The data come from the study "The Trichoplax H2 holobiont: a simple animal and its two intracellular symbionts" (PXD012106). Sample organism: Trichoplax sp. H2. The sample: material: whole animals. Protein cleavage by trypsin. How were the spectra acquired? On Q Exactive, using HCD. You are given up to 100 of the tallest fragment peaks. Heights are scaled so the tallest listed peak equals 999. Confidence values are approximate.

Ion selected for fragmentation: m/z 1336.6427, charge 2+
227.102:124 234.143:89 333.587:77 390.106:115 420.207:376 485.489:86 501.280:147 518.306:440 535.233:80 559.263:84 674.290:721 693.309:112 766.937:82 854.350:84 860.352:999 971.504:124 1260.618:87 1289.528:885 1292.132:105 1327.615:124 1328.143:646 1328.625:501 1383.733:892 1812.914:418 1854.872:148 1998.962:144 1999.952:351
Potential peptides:
  IC[Carbamidomethyl]REDADISNDGGAIFSSFVPFVR [0.60]
Observed mass: 2671.271 Da
Fragment ions: 501.28 y_4-NH3, 518.31 y_4, 559.26 b_4, 674.29 b_5, 860.35 b_7, 1289.53 b_11, 1383.73 y_13, 1812.91 y_17, 1998.96 y_19